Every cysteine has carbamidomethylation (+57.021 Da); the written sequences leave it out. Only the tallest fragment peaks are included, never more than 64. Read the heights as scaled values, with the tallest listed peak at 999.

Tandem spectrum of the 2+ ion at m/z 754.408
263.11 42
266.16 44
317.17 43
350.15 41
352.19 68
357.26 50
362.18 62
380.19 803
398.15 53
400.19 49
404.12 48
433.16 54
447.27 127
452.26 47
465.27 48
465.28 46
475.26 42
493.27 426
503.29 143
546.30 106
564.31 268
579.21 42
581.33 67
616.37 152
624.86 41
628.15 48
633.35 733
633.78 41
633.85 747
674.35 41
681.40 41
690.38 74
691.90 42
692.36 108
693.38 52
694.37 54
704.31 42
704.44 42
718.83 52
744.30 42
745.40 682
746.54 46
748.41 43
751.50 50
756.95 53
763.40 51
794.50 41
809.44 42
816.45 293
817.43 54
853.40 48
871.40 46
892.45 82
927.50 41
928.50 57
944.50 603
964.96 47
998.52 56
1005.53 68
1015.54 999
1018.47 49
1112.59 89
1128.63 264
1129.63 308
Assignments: 503.29 y4; 616.37 y5; 816.45 y7; 944.50 y8; 1015.54 y9; 1128.63 y10; 633.35 y11^2+; 380.19 b3; 493.27 b4; 564.31 b5; 692.36 b6; 763.40 b7; 892.45 b8; 1005.53 b9; 998.52 y9-NH3; 362.18 b3-H2O; 475.26 b4-H2O; 546.30 b5-H2O; 674.35 b6-H2O; 352.19 a3; 465.28 a4; 745.40 precursor-H2O^2+; 633.85 y11^2+ isotope; 1129.63 y10 isotope
Putative peptide: ELHLAQAEIQSLR
P(correct): 99%
Mods: none
Calculated monoisotopic mass: 1506.8154 Da
Share of listed intensity explained: 78%
Measured neutral mass: 1506.801 Da
Residues whose order the peaks leave open: E1-L2, Q10-R13

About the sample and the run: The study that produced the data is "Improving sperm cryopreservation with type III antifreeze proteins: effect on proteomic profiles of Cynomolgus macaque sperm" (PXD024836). Sample details: organism: Macaca fascicularis; material: sperm. Enzyme: trypsin. The instrument was timsTOF Pro.